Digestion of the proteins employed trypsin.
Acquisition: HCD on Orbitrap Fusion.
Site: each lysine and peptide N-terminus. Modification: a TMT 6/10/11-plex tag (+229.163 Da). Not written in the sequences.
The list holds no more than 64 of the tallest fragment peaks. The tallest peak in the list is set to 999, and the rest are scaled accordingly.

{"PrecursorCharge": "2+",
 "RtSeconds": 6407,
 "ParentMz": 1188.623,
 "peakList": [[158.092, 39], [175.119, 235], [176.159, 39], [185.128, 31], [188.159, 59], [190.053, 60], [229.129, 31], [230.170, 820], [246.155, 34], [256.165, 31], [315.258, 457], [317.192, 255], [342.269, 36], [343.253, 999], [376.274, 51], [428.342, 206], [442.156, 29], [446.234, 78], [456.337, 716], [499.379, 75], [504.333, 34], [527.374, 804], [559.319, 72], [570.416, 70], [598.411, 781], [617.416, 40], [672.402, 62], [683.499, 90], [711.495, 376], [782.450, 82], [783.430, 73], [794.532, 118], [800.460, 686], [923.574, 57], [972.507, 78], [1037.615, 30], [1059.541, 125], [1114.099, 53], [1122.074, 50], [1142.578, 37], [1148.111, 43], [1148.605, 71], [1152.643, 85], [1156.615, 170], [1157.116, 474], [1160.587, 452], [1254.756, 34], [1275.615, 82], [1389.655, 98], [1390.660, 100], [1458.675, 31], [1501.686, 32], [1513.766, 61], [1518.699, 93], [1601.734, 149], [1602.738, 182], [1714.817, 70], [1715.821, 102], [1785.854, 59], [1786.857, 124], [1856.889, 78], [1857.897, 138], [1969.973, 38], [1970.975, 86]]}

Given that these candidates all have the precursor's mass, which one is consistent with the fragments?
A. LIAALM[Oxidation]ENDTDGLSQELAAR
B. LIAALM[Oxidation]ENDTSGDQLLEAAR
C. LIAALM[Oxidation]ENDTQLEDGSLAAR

B. b and y ions matched in the spectrum: 14 for A, 18 for B and 13 for C.

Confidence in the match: good, 90%
Interpreted peaks:
175.119	y1
246.155	y2
317.192	y3
446.234	y4
559.319	y5
672.402	y6
800.460	y7
972.507	y9
1059.541	y10
1160.587	y11
1275.615	y12
1389.655	y13
1518.699	y14
343.253	b1
456.337	b2
527.374	b3
598.411	b4
711.495	b5
158.092	y1-NH3
229.129	y2-NH3
782.450	y7-H2O
783.430	y7-NH3
1142.578	y11-H2O
1601.734	y15-CH4SO
1714.817	y16-CH4SO
1785.854	y17-CH4SO
1856.889	y18-CH4SO
1969.973	y19-CH4SO
794.532	b6-CH4SO
923.574	b7-CH4SO
1037.615	b8-CH4SO
1152.643	b9-CH4SO
315.258	a1
428.342	a2
499.379	a3
570.416	a4
683.499	a5
1156.615	parent-CH4SO^2+
185.128	internal-IA
256.165	internal-IAA
230.170	tag ion
1390.660	y13 13C
1602.738	y15-CH4SO 13C
1715.821	y16-CH4SO 13C
1786.857	y17-CH4SO 13C
1857.897	y18-CH4SO 13C
1970.975	y19-CH4SO 13C